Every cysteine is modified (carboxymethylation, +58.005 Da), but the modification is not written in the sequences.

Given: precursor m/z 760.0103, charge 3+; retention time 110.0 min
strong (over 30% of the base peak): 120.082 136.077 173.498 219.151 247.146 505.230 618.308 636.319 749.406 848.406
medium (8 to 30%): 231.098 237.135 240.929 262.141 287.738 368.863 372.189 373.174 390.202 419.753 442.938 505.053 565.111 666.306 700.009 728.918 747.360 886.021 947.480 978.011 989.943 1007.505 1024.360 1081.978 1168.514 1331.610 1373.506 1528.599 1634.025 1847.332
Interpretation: VHSPSGALEECYVTEIDQDK [confident, 99%]
Precursor error: -0.7 ppm | Intensity explained: 53% | Bond coverage: 12 of 19 | Residues whose order the peaks leave open: V1-H2, S3-A7, D19-K20
Marked peaks: 262.14 (y2+) | 390.20 (y3+) | 505.23 (y4+) | 618.31 (y5+) | 747.36 (y6+) | 848.41 (y7+) | 947.48 (y8+) | 237.14 (b2+) | 636.32 (b7+) | 749.41 (b8+) | 1007.51 (b10+) | 1168.51 (b11+) | 372.19 (y3-H2O+) | 373.17 (y3-NH3+) | 231.10 (int TE) | 136.08 (Imm-Y)

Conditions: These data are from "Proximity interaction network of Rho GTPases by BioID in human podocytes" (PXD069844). Sample from Homo sapiens. Recorded for this sample: material: immortalized podocytes, streptavidin pulldown; treatment: BioID bait Cdc42; genotype: nucleotide-free mutant. Protein digestion was performed with trypsin. Acquisition instrument: Orbitrap Fusion.